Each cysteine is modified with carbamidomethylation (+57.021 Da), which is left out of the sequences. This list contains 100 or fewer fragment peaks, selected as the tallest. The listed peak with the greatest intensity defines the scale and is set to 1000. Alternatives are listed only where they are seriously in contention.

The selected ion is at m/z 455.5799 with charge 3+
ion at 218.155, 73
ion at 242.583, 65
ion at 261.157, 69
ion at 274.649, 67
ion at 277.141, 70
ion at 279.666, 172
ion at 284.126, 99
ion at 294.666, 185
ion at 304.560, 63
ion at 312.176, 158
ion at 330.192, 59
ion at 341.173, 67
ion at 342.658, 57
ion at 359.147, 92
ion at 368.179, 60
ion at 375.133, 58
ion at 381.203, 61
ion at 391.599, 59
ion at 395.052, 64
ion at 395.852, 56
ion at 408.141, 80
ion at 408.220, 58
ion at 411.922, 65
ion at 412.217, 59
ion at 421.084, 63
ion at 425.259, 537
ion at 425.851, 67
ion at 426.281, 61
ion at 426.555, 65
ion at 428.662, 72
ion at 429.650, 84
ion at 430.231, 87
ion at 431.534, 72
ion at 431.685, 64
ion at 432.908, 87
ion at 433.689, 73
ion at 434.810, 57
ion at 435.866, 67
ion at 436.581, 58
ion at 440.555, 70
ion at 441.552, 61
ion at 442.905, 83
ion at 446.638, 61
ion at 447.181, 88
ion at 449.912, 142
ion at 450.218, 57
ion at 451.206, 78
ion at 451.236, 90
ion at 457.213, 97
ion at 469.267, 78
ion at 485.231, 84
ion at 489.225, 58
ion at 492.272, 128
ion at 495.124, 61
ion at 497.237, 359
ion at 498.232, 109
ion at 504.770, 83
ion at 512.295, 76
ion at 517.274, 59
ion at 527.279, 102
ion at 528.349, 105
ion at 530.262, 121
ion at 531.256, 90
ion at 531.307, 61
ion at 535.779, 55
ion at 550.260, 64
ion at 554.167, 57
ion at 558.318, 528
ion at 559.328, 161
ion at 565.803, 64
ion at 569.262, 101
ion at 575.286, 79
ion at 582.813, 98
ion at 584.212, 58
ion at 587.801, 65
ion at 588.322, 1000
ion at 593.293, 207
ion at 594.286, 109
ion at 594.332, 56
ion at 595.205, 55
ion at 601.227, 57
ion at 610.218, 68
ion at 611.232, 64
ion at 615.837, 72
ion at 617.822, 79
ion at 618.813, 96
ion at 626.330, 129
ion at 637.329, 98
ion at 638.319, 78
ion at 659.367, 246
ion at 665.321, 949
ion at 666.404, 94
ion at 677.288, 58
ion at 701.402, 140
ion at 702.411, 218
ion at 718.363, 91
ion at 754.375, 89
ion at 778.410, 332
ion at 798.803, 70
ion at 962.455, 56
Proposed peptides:
* ISYQTLTPADKK, 90%
Elemental formula: C61H101N15O20
Precursor mass error: -12.3 ppm
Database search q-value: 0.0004
Measured neutral mass: 1363.718 Da
Explained peaks:
ion	m/z
y5++	279.666
y6++	330.192
parent-NH3+++	449.912
y9-H2O++	492.272
y5	558.318
b5-H2O	575.286
y10++	582.813
b5	593.293
y11-NH3++	617.822
y11++	626.330
y6	659.367

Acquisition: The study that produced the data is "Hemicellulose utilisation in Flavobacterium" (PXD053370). Organism(s): Flavobacterium sp. F52. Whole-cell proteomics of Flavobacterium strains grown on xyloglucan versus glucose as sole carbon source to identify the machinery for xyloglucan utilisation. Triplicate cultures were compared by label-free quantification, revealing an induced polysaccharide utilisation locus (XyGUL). Experimental condition: material: whole cells; medium: minimal A medium with glucose. Enzymatic digestion was performed using trypsin. Which instrument? Orbitrap Fusion.